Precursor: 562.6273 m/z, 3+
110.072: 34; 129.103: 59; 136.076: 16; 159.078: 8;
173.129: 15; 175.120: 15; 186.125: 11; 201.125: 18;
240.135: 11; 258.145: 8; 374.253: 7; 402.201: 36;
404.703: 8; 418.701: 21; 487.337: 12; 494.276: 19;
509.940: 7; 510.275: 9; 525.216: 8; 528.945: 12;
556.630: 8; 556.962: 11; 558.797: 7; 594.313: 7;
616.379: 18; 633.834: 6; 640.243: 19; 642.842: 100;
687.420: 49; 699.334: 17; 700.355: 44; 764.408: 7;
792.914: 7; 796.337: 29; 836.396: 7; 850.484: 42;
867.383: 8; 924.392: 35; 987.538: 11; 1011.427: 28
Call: TGKDPAEHYAELAKR 0.99
Modified residues: none | Monoisotopic mass: 1684.8533 Da | Protein: Phosphoglucomutase, alpha-D-glucose phosphate-specific (C3Y92_11715, A0A4P6HP44) | Measured neutral mass: 1684.860 Da | Stretches of unproven order: A13-K14
Identified fragments: 110.07 [imm. H] | 136.08 [imm. Y] | 159.08 [b2] | 175.12 [y1] | 186.13 [int. GK] | 374.25 [y3] | 402.20 [b4] | 418.70 [b8^2] | 487.34 [y4] | 494.28 [y8^2] | 509.94 [y13^3] | 510.28 [y13^3 iso1] | 528.95 [y14^3] | 556.63 [precursor-H2O^3] | 556.96 [precursor-H2O^3 iso1] | 558.80 [y9^2] | 594.31 [y10^2] | 616.38 [y5] | 633.83 [y11-H2O^2] | 642.84 [y11^2] | 687.42 [y6] | 699.33 [b7] | 700.36 [y12^2] | 764.41 [y13^2] | 792.91 [y14^2] | 836.40 [b8] | 850.48 [y7] | 987.54 [y8]

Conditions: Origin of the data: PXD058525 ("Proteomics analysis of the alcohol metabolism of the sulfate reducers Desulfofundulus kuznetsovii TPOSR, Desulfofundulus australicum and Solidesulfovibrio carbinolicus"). Label-free proteomics of sulfate-reducing bacteria grown on different alcohols as electron donors, with lactate as a non-alcohol control, to identify the alcohol dehydrogenases and aldehyde oxidoreductases used. Desulfofundulus kuznetsovii TPOSR was grown on methanol, ethanol, propanediols, butanol, pentanol and heptanol, with and without cobalt and vitamin B12. Desulfofundulus australicum and Solidesulfovibrio carbinolicus were grown on methanol, ethanol and lactate, in biological triplicates. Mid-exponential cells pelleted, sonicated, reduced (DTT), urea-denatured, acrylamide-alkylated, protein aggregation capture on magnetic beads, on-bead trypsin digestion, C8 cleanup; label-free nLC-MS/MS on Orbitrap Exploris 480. The sample: material: cells; genotype: wild type; treatment: electron donor: ethanol; dose: 20 mM; medium: sulfate basal medium with cobalt and vitamin B12; time: mid-exponential phase. Digestion: trypsin. Fragmentation: HCD; instrument: Orbitrap Exploris 480.